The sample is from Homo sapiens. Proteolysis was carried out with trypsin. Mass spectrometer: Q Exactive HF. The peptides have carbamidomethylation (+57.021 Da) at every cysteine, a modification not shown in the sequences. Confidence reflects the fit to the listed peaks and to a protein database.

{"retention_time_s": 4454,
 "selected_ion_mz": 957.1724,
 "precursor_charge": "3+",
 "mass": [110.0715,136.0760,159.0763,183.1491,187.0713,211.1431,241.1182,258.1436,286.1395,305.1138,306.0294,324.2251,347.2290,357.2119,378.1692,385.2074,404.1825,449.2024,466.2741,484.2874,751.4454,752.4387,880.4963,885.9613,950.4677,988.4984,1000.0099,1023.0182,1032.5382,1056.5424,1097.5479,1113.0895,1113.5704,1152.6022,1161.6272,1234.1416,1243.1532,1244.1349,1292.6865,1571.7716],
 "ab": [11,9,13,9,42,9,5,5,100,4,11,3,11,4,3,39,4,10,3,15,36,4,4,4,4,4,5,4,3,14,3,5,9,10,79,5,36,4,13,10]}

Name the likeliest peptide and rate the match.
DAVVYPILVEFTREVEEEPGIHSLK
Estimated probability: 0.99
Other contenders: -

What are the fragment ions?
b3 (286.1395) | y20++ (1161.6272) | b2 (187.0713) | b4 (385.2074) | y21++ (1243.1532) | y7 (751.4454) | y4 (484.2874) | y18++ (1056.5424) | a2 (159.0763) | y22++ (1292.6865) | imm H (110.0715) | y3 (347.2290) | internal-PI-CO (183.1491) | internal-PI (211.1431) | imm Y (136.0760) | y19++ (1113.0895) | y17++ (1000.0099) | y21-H2O++ (1234.1416) | a3 (258.1436) | y16++ (950.4677) | a4 (357.2119) | y8 (880.4963) | y15++ (885.9613) | y4-H2O (466.2741)

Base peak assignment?
The peak at m/z 286.1395 belongs to b3, i.e. the first 3 residues (DAV), charge 1+.

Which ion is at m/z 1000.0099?
The ion y17++ gives the peak at m/z 1000.0099; it corresponds to the last 17 residues (VEFTREVEEEPGIHSLK), charge 2+.

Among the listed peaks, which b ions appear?
b2, b3 and b4.